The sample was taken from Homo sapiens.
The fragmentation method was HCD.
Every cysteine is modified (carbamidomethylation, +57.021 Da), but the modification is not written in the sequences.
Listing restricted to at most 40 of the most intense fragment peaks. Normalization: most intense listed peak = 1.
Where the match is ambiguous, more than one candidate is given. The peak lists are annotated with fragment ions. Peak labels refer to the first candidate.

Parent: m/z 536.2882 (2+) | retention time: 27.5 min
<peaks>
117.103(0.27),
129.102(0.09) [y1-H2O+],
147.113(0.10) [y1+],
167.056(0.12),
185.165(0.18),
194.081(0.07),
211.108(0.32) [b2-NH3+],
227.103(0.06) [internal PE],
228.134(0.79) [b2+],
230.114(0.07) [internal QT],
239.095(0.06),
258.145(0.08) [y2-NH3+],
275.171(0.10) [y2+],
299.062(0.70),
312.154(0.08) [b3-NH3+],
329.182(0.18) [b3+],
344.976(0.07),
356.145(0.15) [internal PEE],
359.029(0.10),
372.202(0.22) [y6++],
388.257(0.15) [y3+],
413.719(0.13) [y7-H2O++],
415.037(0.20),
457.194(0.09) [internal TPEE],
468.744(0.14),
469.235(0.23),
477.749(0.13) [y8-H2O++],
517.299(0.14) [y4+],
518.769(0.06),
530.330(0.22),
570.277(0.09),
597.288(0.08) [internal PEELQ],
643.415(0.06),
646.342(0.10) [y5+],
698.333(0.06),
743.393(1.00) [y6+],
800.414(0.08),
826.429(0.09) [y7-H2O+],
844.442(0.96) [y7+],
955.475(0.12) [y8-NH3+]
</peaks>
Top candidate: VQTPEELQK [high, 99%]
Monoisotopic mass: 1070.5608 Da
Precursor mass error: +1.0 ppm
Protein match: 2-hydroxyacyl-CoA lyase 1 (HACL1, Q9UJ83)
Organism: Homo sapiens
Neutral mass: 1070.562 Da